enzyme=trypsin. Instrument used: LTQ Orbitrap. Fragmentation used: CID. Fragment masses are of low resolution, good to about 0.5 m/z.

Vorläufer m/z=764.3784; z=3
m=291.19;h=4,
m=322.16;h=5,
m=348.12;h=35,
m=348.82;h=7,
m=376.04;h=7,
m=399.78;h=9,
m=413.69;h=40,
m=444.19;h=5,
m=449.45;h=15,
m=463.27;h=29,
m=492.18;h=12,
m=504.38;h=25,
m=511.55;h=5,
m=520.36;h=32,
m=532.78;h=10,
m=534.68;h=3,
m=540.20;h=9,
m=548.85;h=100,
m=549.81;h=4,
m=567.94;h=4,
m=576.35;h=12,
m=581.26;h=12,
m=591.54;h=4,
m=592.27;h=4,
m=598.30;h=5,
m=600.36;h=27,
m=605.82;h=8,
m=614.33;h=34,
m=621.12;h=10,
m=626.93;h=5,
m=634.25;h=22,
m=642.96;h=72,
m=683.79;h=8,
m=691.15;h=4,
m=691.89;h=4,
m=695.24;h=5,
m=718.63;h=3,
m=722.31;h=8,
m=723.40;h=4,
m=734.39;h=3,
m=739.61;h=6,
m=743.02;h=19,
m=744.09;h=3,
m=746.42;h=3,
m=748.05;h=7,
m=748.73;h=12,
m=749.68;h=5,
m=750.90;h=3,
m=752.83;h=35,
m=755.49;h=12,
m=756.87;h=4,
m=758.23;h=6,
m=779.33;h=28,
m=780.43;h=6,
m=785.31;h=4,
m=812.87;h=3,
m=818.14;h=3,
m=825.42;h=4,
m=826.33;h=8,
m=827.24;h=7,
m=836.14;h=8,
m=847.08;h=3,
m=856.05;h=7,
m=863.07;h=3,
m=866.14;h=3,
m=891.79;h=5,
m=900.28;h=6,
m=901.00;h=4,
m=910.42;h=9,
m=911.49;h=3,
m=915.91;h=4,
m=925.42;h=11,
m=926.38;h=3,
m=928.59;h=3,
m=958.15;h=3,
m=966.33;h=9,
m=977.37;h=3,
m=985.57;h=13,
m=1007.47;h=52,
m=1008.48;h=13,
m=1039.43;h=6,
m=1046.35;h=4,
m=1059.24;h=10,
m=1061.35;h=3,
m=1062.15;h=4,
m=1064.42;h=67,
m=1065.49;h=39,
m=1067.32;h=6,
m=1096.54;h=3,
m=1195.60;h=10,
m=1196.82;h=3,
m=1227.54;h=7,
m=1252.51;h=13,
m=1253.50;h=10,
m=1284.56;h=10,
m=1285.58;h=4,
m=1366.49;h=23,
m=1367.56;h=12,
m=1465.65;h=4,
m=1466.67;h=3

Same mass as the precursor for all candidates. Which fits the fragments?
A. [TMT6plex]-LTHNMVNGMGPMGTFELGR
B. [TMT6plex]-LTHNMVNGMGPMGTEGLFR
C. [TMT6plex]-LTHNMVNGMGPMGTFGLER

B, which is [TMT6plex]-LTHNMVNGMGPMGTEGLFR.

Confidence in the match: high
Identified fragments: y2 +FR (322.16); y4 +GL (492.18); y5 +E (621.12); y6 +T (722.31); y7 +G (779.33); y8 +M (910.42); y9 +P (1007.47); y9²⁺ (504.38); y10 +G (1064.42); y10²⁺ (532.78); y11 +M (1195.60); y11²⁺ (598.30); y12 +G (1252.51); y12²⁺ (626.93); y13 +N (1366.49); y13²⁺ (683.79); y14 +V (1465.65); y16²⁺ +NM (856.05); b2 +[TMT6plex]-LT (444.19); b3 +H (581.26); b3²⁺ (291.19); b4 +N (695.24); b4²⁺ (348.12); b5 +M (826.33); b5²⁺ (413.69); b6 +V (925.42); b6²⁺ (463.27); b7 +N (1039.43); b7²⁺ (520.36); b8 +G (1096.54); b8²⁺ (548.85); b9 +M (1227.54); b9²⁺ (614.33); b10 +G (1284.56); b10²⁺ (642.96); b12²⁺ +PM (756.87); b13²⁺ +G (785.31); b14²⁺ +T (836.14); b17²⁺ +EGL (985.57); b18²⁺ +F (1059.24); b10-NH3²⁺ or b10-H2O²⁺ (634.25); y18-NH3²⁺ or y18-H2O²⁺ (966.33); y6 isotope (723.40); y7 isotope (780.43); y8 isotope (911.49); b6 isotope (926.38); y9 isotope (1008.48); y10 isotope (1065.49); y12 isotope (1253.50); b10 isotope (1285.58); y13 isotope (1367.56); y14 isotope (1466.67)